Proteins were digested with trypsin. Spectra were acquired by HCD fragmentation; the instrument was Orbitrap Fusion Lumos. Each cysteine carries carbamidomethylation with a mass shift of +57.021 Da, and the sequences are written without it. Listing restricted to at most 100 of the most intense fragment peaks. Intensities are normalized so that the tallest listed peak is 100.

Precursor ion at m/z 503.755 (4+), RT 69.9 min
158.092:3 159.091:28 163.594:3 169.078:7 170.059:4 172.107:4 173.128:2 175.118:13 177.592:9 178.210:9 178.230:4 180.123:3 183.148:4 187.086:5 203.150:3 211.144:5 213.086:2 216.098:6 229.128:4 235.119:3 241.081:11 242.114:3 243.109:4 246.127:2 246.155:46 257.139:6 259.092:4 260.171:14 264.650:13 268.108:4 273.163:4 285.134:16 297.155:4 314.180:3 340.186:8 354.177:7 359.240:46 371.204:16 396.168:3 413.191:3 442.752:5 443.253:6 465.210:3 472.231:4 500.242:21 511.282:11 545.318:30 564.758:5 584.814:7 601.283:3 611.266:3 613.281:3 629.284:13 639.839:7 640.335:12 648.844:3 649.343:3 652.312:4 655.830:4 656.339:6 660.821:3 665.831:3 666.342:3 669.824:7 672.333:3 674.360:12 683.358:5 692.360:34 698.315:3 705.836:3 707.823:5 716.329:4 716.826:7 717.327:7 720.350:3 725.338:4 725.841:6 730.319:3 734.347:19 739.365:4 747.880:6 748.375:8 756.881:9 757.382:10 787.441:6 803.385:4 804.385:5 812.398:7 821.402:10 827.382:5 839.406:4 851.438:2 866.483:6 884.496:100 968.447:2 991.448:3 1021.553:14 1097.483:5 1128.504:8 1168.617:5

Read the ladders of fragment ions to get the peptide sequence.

The neutral mass is 2010.991 Da for the 4+ precursor at m/z 503.755.

y series, read from the C-terminus, beginning at water plus a proton (19.018):
y1 175.118: +156.100 = R
y2 246.155: +71.037 = A
y3 359.240: +113.085 = L/I
y4 545.318: +186.078 = W
y5 674.360: +129.042 = E
y6 787.441: +113.081 = L/I
y7 884.496: +97.055 = P
y8 1021.553: +137.057 = H
y9 1168.617: +147.064 = F
From the final y ion to the whole peptide (MH+): 843.38 = a gap, left open

b-ion series, N-terminus onward, starting at 1.007 (a proton):
b ion 371.204: +370.197 = a gap, left open
b ion 500.242: +129.038 = E
b ion 629.284: +129.042 = E
b ion 991.448: +362.164 = a gap, left open
b ion 1128.504: +137.056 = H

Across the two ladders, b 629.284 to the complement of y 1168.617: 215.10 = a gap, perhaps N + T, or Q + S

Partial sequence: <370.197>EE<215.10>FHPLEWLAR. Read L as L or I.

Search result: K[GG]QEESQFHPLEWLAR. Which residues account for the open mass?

370.197: K[GG]Q, 370.196 by calculation
215.10: SQ, 215.091 by calculation
Its calculated mass is 2010.991 Da, and the precursor gives 2010.991.

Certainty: near certain, 99%
Annotation: y1-NH3 = 158.092, W immonium = 159.091, y1 = 175.118, b2-NH3^2 = 177.592, y3^2 = 180.123, int. PL-CO = 183.148, int. PL = 211.144, int. SQ = 216.098, y2-NH3 = 229.128, int. HP = 235.119, int. EE-H2O = 241.081, b3-NH3^2 = 242.114, y2 = 246.155, int. FH-CO = 257.139, int. EE = 259.092, y4-NH3^2 = 264.650, y4^2 = 273.163, int. FH = 285.134, int. PLE = 340.186, b2-NH3 = 354.177, y3 = 359.240, b2 = 371.204, int. QFH = 413.191, y7^2 = 442.752, y7^2+i = 443.253, b3 = 500.242, y8^2 = 511.282, y4 = 545.318, b8^2 = 564.758, y9^2 = 584.814, b9^2 = 613.281, b4 = 629.284, y10-H2O^2 = 639.839, y10-NH3^2 = 640.335, y10^2 = 648.844, y10^2+i = 649.343, b10-H2O^2 = 660.821, b10^2 = 669.824, y5 = 674.360, y11-H2O^2 = 683.358, y11^2 = 692.360, b5-H2O = 698.315, b11-H2O^2 = 725.338, b11-H2O^2+i = 725.841, b11^2 = 734.347, y12-H2O^2 = 747.880, y12-NH3^2 = 748.375, y12^2 = 756.881, y12^2+i = 757.382, y6 = 787.441, y13-H2O^2 = 812.398, y13^2 = 821.402, b12^2 = 827.382, y7-H2O = 866.483, y7 = 884.496, b7 = 991.448, y8 = 1021.553, b8 = 1128.504, y9 = 1168.617